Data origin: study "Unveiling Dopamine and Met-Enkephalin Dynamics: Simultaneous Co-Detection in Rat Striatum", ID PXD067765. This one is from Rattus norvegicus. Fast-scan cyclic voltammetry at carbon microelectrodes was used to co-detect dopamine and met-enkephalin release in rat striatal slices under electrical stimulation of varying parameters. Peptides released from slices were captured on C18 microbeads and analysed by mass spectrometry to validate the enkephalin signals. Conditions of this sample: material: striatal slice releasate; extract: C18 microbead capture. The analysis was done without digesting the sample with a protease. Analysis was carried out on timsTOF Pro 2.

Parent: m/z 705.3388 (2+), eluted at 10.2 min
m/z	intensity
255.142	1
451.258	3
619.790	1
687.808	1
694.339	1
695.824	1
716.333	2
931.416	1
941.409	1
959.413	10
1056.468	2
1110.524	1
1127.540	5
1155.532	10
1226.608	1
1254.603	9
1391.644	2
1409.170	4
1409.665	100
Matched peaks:
- 255.142: y2
- 451.258: y4
- 694.339: y6
- 716.333: b6
- 959.413: b8
- 1056.468: b9
- 1155.532: b10
- 1254.603: b11
- 941.409: b8-H2O
- 931.416: a8
- 1127.540: a10
- 1226.608: a11
- 1409.665: p
Best match: SQRTQDENPVVH - probable
Modified residues: none
Chemical formula: C57H92N20O22
Mass error: -4.6 ppm
Matched intensity: 93%
Bonds covered: 5 of 11
Protein's organism: Rattus norvegicus
Order not fixed by the main ion series: S1-D6, E7-N8